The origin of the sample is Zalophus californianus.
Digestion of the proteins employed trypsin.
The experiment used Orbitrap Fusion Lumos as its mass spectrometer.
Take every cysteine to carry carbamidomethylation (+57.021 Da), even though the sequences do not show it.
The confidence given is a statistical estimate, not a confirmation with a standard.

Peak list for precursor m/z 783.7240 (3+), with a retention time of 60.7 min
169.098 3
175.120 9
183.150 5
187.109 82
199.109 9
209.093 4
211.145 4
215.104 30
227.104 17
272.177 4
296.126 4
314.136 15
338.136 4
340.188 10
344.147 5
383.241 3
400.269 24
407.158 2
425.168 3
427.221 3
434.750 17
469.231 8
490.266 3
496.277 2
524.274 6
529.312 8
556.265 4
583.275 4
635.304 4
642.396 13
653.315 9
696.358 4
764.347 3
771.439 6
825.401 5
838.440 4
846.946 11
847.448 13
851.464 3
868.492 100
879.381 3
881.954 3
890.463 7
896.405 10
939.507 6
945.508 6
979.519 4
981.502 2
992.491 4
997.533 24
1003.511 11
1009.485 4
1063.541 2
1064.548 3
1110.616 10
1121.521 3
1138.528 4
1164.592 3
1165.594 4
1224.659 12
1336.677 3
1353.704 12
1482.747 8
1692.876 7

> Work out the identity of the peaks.
y1 = 175.120, y3 = 400.269, y4 = 529.312, y5 = 642.396, y6 = 771.439, y7 = 868.492, y7 2+ = 434.750, y8 = 997.533, y9 = 1110.616, y10 = 1224.659, y11 = 1353.704, y12 = 1482.747, y14 = 1692.876, y14 2+ = 846.946, y15 2+ = 890.463, y17 2+ = 1003.511, b2 = 215.104, b3 = 344.147, y3-NH3 = 383.241, y7-NH3 = 851.464, y8-H2O = 979.519, y8-H2O 2+ = 490.266, y11-NH3 = 1336.677, y14-NH3 2+ = 838.440, y15-NH3 2+ = 881.954, a2 = 187.109, PL-CO internal = 183.150, EP-CO internal = 199.109, EP-H2O internal = 209.093, PL internal = 211.145, EP internal = 227.104, PES-H2O internal = 296.126, PES internal = 314.136, PLE internal = 340.188, ESPL internal = 427.221, PLEE internal = 469.231, PESPL internal = 524.274, PLEEN internal = 583.275, PESPLE internal = 653.315, PLEENL internal = 696.358, y14 2+ M+1 = 847.448

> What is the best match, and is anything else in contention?
DVEPESPLEENLEPELEPKR
P(correct): 99%
Close rivals: none

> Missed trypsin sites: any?
Yes: after K19 (1 in all).

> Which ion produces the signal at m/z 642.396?
It is y5 at m/z 642.396: the last 5 residues (LEPKR), charge 1+.